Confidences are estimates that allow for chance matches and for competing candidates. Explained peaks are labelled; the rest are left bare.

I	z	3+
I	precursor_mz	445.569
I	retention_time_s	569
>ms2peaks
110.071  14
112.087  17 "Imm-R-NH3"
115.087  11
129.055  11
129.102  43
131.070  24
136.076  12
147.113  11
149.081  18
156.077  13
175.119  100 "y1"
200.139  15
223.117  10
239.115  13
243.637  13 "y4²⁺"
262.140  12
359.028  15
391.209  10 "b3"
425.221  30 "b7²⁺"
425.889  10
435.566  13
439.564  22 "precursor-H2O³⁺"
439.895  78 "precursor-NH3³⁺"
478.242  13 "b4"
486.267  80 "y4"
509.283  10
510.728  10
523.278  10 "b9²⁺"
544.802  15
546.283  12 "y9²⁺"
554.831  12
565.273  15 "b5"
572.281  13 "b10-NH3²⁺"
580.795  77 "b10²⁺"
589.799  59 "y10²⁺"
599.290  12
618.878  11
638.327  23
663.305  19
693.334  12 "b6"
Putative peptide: RSFSSQRPVDR 0.99
Formula: C55H91N21O18 | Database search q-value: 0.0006 | Precursor neutral mass: 1333.685 Da

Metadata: Biological source: Homo sapiens. Recorded for this sample: treatment: anti-DDX4 immunoprecipitation; extract: immunoprecipitate. Enzyme used for proteolysis: trypsin. Acquired on LTQ Orbitrap Elite with HCD.